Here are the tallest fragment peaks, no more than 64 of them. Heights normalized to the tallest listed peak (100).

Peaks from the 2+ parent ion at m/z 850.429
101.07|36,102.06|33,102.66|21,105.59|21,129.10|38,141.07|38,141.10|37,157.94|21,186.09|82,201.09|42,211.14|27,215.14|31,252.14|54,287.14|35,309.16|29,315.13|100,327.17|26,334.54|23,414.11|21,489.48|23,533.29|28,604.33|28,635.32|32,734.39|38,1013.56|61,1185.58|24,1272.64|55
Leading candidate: GGAEISGDPQALASALDK
Confidence in the match: high, 90%
Alternative assignments: none in contention
Modified residues: none
Calculated mass: 1698.8424 Da
Intensity explained: 49%
Bond coverage: 6 of 17
Source protein: Protease HtpX homolog (htpX3, Q0K5G7)
Protein's organism: Cupriavidus necator
Stretches of unproven order: G1-A3, S6-D8, P9-L12, S14-K18
Peak assignments: 101.07 immonium Q | 102.06 immonium E | 129.10 y1-H2O | 186.09 b3 | 287.14 a4 | 315.13 b4 | 533.29 y5 | 604.33 y6 | 1013.56 y10 | 1272.64 y13

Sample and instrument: The sample originates from Cupriavidus necator H16. Recorded for this sample: strain: Re2058/pCB113 (derived from H16); material: promoter pull-down eluate from crude protein extract; medium: mineral salts medium with canola oil and urea; treatment: promoter DNA pull-down. Cleaved with trypsin. The peptides were measured on Q Exactive HF. Peaks come from MaxQuant's processed lists, in which most multiply charged fragments are given as 1+.